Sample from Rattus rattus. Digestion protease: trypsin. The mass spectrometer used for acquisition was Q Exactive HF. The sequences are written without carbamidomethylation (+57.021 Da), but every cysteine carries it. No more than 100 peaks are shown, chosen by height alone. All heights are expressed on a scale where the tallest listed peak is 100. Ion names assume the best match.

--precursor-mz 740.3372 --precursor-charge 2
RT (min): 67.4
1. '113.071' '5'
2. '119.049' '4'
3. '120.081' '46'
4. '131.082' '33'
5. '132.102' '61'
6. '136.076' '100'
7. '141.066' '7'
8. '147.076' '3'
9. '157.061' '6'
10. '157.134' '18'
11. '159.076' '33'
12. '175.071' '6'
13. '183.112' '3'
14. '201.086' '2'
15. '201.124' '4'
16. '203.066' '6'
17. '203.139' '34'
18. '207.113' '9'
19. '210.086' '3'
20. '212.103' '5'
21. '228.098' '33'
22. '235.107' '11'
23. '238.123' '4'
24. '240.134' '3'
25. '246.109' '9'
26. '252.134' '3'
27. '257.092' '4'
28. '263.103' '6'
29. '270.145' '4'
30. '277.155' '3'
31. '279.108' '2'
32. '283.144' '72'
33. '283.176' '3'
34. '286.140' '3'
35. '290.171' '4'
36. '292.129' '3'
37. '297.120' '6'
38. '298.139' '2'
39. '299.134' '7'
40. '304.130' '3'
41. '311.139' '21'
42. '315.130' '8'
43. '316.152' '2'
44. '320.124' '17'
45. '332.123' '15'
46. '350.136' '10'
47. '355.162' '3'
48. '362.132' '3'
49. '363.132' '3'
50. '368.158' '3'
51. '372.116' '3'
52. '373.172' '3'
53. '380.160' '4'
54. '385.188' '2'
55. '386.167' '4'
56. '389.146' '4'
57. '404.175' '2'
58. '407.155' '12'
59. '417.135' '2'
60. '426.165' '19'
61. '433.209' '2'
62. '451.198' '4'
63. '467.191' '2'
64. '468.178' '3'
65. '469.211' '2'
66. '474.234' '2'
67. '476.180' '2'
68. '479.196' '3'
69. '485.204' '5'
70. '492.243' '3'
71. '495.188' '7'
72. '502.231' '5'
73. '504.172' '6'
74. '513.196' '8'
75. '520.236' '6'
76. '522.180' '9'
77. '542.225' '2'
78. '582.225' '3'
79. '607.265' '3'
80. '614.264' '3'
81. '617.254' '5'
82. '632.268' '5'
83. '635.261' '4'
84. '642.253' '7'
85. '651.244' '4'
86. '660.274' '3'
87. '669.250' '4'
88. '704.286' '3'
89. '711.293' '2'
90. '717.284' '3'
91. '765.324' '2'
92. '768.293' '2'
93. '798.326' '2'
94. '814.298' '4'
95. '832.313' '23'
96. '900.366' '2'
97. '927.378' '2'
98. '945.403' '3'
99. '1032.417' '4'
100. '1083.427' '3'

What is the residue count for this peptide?
The peptide has 14 residues.

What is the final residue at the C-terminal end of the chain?
It is leucine or isoleucine (L/I).

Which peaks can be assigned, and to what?
mz,ion
120.08,immonium F
131.08,internal SA-CO
132.10,y1
136.08,immonium Y
141.07,internal SA-H2O
147.08,internal SS-CO
157.06,internal SS-H2O
159.08,internal SA
175.07,internal SS
183.11,internal LS-H2O
201.12,internal LS
203.07,internal DS
203.14,y2
207.11,internal SF-CO
228.10,internal SSA-H2O
235.11,internal SF
246.11,internal SSA
263.10,internal FD
283.14,a2
286.14,internal GDL
290.17,y3
292.13,internal SFG
298.14,internal DLS-H2O
311.14,b2
316.15,internal DLS
320.12,internal FGD
332.12,internal FDS-H2O
350.14,internal FDS
373.17,internal GDLS
407.16,internal DSFG
426.17,b3
433.21,internal FGDL
485.20,a4
495.19,b4-H2O
513.20,b4
632.27,a5
642.25,b5-H2O
660.27,b5
717.28,b6
814.30,b7-H2O
832.31,b7
927.38,b8-H2O
945.40,b8
1032.42,b9

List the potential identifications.
YFDSFGDLSSASAI (99%)

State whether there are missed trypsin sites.
It has none.

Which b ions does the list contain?
b2, b3, b4, b5, b6, b7, b8 and b9.